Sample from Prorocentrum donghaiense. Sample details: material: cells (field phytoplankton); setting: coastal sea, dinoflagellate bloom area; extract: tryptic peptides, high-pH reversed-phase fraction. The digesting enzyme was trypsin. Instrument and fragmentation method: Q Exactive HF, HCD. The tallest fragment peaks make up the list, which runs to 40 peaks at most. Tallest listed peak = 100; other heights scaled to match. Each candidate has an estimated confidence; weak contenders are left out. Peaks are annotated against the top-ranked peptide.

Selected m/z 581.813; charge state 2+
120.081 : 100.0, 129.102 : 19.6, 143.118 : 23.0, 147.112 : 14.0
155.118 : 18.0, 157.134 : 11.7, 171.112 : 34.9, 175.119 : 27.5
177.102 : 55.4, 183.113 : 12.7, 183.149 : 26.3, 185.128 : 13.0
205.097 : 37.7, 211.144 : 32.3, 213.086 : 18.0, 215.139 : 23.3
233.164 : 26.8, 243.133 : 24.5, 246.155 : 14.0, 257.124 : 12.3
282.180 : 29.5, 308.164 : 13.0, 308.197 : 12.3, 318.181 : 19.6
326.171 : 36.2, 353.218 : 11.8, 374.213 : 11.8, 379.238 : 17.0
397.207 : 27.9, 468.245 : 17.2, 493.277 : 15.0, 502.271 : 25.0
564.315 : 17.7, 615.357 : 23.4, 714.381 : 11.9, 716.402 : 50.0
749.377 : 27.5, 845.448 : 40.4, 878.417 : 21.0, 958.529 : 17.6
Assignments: y1 at 175.12; y2 at 246.16; y3 at 374.21; y4 at 502.27; y5 at 615.36; y6 at 716.40; y7 at 845.45; y8 at 958.53; b2 at 205.10; b3 at 318.18; a2 at 177.10; internal TL at 215.14; internal LE at 243.13; internal QQ at 257.12; imm. F at 120.08
ID: GFLETLQQAR
Est. probability: 99%
Matched intensity: 49% | Cleavages seen: 8 of 9 | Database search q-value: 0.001 | Neutral mass: 1161.611 Da